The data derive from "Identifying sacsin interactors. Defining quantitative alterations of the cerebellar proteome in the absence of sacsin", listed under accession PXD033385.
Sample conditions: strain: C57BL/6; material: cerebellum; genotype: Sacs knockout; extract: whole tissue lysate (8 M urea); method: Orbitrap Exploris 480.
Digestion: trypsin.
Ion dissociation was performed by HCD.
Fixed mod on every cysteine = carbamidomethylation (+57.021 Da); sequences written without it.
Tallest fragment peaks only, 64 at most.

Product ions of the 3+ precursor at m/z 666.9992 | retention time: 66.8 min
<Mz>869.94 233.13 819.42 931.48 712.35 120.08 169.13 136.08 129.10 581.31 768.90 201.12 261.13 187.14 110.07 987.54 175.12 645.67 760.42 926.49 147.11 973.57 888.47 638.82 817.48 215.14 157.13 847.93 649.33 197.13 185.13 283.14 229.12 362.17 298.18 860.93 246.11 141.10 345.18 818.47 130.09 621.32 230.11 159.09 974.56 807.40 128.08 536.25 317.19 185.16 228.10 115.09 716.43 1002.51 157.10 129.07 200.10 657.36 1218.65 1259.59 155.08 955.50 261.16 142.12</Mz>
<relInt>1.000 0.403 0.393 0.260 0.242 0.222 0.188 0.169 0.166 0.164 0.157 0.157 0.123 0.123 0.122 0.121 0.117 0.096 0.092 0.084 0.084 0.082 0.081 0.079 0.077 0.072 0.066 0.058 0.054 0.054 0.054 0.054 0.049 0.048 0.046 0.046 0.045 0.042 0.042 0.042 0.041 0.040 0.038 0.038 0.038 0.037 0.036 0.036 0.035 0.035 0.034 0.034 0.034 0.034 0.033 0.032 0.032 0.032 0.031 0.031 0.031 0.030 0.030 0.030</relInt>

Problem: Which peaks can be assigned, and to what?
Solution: {"869.94": "y14++", "233.13": "a2", "819.42": "y13++", "712.35": "y11++", "120.08": "Imm-F", "581.31": "y9++", "768.90": "y12++", "261.13": "b2", "187.14": "IT-CO internal", "175.12": "y1", "645.67": "p-CH4SO+++", "926.49": "y15++", "638.82": "y10++", "215.14": "IT internal", "197.13": "b2-CH4SO", "362.17": "b3", "298.18": "b3-CH4SO", "860.93": "y14-H2O++", "261.16": "LF internal"}

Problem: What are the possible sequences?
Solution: M[+15.9949]ITTLFDTMRIEELNR - strong
Probably mixed in: TSGVVQGVASVAEK (2+), giving y1 147.11, b3 246.11, b4 345.18, y8 760.42, y9 888.47, y10 987.54